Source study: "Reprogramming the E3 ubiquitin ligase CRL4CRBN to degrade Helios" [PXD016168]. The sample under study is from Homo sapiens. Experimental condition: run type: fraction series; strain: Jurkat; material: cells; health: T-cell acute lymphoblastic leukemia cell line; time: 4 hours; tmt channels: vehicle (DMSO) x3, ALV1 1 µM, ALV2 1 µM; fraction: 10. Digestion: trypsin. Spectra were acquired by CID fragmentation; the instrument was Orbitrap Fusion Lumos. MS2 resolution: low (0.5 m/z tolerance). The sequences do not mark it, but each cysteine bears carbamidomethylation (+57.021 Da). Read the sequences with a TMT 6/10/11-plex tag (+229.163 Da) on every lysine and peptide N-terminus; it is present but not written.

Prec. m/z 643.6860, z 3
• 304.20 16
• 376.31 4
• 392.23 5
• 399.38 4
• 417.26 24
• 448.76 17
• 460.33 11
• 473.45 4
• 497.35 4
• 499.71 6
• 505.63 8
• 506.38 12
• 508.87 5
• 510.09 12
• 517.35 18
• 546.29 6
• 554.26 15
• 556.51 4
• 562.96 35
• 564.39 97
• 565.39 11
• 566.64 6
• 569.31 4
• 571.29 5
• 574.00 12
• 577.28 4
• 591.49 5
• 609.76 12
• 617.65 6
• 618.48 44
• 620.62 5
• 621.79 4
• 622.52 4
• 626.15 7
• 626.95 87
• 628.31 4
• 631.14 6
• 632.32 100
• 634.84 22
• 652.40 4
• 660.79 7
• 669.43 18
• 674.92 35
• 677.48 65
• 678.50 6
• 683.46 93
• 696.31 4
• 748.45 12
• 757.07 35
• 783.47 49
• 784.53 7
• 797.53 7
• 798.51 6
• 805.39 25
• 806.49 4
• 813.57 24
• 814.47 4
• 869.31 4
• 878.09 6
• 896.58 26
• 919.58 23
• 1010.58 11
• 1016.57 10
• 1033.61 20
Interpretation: YLYNLNNQIFIER, probability 0.99
Precursor mass error: +0.1 ppm
Explained intensity: 65%
Bond coverage: 11 of 12
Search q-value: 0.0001
Protein's organism: Homo sapiens
Neutral mass: 1928.036 Da
Residues whose order the peaks leave open: Y1-L2
Peak annotations:
564.39	y4
683.46	b9++
626.95	b8++
677.48	y5
783.47	b4
562.96	b7++
757.07	b10++
896.58	b5
805.39	y6
417.26	y3
813.57	b11++
919.58	y7
1033.61	y8
517.35	y8++
669.43	b3
304.20	y2
574.00	y9++
506.38	b2
565.39	y4 13C
1010.58	b6
460.33	y7++
1016.57	y8-NH3
784.53	b4 13C
878.09	b12++
678.50	y5 13C
631.14	y10++
399.38	y3-H2O
806.49	y6 13C